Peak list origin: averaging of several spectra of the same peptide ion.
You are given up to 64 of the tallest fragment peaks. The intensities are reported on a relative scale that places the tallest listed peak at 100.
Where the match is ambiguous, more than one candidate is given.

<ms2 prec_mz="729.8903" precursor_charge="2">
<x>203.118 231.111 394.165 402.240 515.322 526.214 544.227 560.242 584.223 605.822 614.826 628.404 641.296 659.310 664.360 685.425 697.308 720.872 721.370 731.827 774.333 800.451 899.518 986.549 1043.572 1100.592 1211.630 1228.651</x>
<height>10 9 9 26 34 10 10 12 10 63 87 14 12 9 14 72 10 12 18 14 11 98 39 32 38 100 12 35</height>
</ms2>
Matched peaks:
- 402.240: y3
- 515.322: y4
- 628.404: y5
- 685.425: y6
- 800.451: y7
- 899.518: y8
- 986.549: y9
- 1043.572: y10
- 1100.592: y11
- 1228.651: y12
- 614.826: y12++
- 664.360: y13++
- 231.111: b2
- 560.242: b6
- 659.310: b7
- 774.333: b8
- 1211.630: y12-NH3
- 605.822: y12-H2O++
- 641.296: b7-H2O
- 203.118: a2
- 720.872: parent-H2O++
- 721.370: parent-NH3++
Rank 1: MVQGGSVDGLLQVR
Posterior probability: 99%
Elemental formula: C61H107N19O20S

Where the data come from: Sample from Zea mays. MS2 fragmentation method: CID.